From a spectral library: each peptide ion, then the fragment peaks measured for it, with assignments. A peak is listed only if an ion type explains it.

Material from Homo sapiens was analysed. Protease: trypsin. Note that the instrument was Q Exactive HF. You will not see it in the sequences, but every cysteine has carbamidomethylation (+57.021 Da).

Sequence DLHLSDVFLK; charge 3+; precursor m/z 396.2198
84.081 [24] = imm. K-NH3
86.097 [54] = imm. L/I
88.040 [22] = a1
110.071 [22] = imm. H
120.081 [100] = imm. F
129.102 [40] = y1-H2O
130.086 [40] = y1-NH3
147.113 [91] = y1
201.124 [26] = a2
233.165 [37] = internal FL-CO
247.144 [6] = internal VF
251.150 [20] = internal LH
260.197 [58] = y2
261.160 [6] = internal FL
348.165 [7] = b3-H2O
366.177 [58] = b3
407.265 [91] = y3
479.259 [20] = b4
506.333 [16] = y4
548.282 [7] = b5-H2O
566.288 [8] = b5
663.307 [17] = b6-H2O
681.319 [65] = b6
Confidence: 0.99

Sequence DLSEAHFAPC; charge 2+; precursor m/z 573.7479
84.045 [2] = imm. E-H2O
86.097 [16] = imm. L/I
102.055 [2] = imm. E
110.072 [9] = imm. H
120.081 [7] = imm. F
141.102 [1] = internal AP-CO
169.098 [1] = internal AP
179.048 [29] = y1
201.123 [81] = a2
209.103 [2] = internal AH
229.118 [15] = b2
276.101 [100] = y2
285.135 [4] = internal HF
347.137 [2] = y3
356.173 [7] = internal AHF
425.178 [7] = internal SEAH
427.202 [4] = b8-H2O++
516.227 [2] = b5
653.291 [10] = b6
702.296 [1] = y6
772.364 [4] = a7
782.342 [2] = b7-H2O
800.359 [14] = b7
831.348 [2] = y7
853.374 [2] = b8-H2O
871.395 [21] = b8
918.370 [8] = y8
Confidence: 0.99